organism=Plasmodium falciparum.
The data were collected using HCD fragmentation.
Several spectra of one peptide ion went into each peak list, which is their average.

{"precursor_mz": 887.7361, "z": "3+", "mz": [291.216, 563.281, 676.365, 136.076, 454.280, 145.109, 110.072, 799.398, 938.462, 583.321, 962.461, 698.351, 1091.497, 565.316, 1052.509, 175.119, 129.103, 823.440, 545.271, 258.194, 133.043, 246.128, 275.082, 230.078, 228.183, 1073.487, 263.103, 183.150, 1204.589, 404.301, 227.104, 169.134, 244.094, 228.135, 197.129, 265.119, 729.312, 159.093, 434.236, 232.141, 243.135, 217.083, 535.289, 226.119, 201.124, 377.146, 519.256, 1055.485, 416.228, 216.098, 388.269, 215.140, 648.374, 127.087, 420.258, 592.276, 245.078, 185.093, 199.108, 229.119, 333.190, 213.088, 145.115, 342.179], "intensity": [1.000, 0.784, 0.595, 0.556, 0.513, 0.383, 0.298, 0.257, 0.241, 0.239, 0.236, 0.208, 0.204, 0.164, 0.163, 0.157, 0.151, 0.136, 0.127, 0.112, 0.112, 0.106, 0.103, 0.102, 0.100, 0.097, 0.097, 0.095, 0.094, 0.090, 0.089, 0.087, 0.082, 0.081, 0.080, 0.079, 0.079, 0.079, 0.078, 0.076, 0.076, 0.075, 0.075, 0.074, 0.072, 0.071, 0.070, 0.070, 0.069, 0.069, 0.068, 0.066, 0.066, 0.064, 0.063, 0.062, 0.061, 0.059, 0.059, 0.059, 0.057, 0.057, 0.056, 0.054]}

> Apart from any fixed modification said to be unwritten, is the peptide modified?
Yes. To report: an iTRAQ 4-plex tag on the N-terminus, carbamidomethylation on C11 and an iTRAQ 4-plex tag on K19.

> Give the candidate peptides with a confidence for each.
  (itraq4)-STTEIFDNMNC(cam)IEYTDEYK(itraq4) (99%)

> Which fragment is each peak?
y1 (291.216), y2 (454.280), y3 (583.321), y4 (698.351), y5 (799.398), y6 (962.461), y7 (1091.497), y8 (1204.589), b1 (232.141), b2 (333.190), b3 (434.236), b4 (563.281), b5 (676.365), b6 (823.440), b7 (938.462), b8 (1052.509), y3-H2O (565.316), y7-H2O (1073.487), b3-H2O (416.228), b4-H2O (545.271), a4 (535.289), a5 (648.374), internal EI-CO (215.140), internal TD (217.083), internal DN (230.078), internal EI (243.135), internal DE (245.078), internal FD (263.103), internal YT (265.119), internal NC(cam) (275.082), internal FDN (377.146), C(cam) immonium (133.043), Y immonium (136.076), whole tag (145.109)

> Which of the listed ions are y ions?
y1, y2, y3, y4, y5, y6, y7 and y8.

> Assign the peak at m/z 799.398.
Ion y5 is the peak at m/z 799.398: the last 5 residues (TDEYK), charge 1+.

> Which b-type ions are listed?
b1, b2, b3, b4, b5, b6, b7 and b8.